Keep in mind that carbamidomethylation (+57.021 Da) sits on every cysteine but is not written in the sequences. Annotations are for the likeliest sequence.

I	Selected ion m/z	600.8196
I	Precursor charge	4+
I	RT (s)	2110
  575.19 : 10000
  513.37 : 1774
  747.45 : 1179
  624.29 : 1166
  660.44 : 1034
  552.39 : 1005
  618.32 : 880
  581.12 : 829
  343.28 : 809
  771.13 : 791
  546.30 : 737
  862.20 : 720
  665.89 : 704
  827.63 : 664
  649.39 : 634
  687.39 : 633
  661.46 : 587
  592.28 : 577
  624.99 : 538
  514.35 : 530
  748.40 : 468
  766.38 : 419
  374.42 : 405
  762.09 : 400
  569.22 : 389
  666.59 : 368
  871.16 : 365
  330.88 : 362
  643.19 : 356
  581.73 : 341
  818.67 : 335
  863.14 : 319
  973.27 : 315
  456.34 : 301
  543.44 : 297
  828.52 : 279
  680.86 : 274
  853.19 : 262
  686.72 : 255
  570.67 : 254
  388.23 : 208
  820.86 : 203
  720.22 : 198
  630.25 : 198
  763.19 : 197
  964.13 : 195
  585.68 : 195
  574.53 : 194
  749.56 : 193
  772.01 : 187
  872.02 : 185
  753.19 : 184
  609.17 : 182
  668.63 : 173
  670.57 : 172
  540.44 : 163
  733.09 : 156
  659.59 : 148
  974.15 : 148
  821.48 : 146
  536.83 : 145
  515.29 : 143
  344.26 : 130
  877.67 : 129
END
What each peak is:
- 343.28: y3+
- 456.34: y4+
- 513.37: y5+
- 660.44: y6+
- 747.45: y7+
- 618.32: b5+
- 771.13: b14++
- 871.16: b16++
- 388.23: b3-H2O+
- 514.35: y5+ M+1
- 748.40: y7+ M+1
Candidate: EIYPDIHITSGLSNISFGLPAR
How sure: high, 99%
Modified residues: none
Molecular formula: C109H170N28O33
Calculated monoisotopic mass: 2399.2485 Da
Precursor mass error: +0.3 ppm
Bonds covered: 7 of 21
Taxon: Eubacterium limosum
Neutral mass: 2399.249 Da
Residues the ladder does not order: E1-D5, I6-N14, P20-R22

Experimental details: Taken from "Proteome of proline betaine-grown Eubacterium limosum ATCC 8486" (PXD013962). Taxonomy: Eubacterium limosum. Sample details: strain: ATCC 8486; material: cells; medium: defined medium with 50 mM proline betaine; treatment: growth substrate proline betaine. The digest was prepared with trypsin. Note that the instrument was Orbitrap Fusion. Low-resolution MS/MS; allow 0.5 m/z on fragment masses.